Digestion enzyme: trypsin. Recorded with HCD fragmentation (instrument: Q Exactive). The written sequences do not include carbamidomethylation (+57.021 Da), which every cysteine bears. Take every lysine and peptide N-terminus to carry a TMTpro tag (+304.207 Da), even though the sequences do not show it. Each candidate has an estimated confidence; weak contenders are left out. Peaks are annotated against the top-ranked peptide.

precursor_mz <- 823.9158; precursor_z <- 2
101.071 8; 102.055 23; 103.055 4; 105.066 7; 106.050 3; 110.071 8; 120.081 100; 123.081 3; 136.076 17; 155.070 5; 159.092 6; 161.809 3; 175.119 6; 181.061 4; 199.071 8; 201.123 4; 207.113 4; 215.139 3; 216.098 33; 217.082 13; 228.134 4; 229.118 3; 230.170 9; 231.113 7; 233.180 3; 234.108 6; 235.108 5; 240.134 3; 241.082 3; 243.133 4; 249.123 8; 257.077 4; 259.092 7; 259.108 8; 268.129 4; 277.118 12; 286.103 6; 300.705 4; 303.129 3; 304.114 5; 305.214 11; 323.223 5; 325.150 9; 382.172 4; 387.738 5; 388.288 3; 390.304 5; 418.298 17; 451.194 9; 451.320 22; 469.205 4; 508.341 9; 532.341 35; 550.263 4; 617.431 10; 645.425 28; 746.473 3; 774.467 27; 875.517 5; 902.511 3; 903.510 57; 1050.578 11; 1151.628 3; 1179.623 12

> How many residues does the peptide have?
11 residues in total.

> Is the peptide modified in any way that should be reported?
No, none to report.

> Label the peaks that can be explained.
106.050 [y1], 234.108 [y2], 418.298 [b1], 532.341 [b2], 645.425 [b3], 774.467 [b4], 903.510 [b5], 1050.578 [b6], 1179.623 [b7], 216.098 [y2-18], 217.082 [y2-17], 303.129 [y3-18], 304.114 [y3-17], 390.304 [a1], 617.431 [a3], 746.473 [a4], 875.517 [a5], 1151.628 [a7], 207.113 [internal FS-28], 215.139 [internal IE-28], 228.134 [internal NI], 235.108 [internal FS], 241.082 [internal EE-18], 243.133 [internal IE], 249.123 [internal EF-28], 259.092 [internal EE], 259.108 [internal EF-18], 277.118 [internal EF], 101.071 [imm(Q)], 102.055 [imm(E)], 120.081 [imm(F)], 305.214 [cleaved tag]

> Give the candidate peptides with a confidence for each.
LNIEEFEFSQS, high

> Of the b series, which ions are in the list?
b1, b2, b3, b4, b5, b6 and b7.

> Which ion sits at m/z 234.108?
The peak at m/z 234.108 is assigned to y2, which represents the last 2 residues (QS), charge 1+.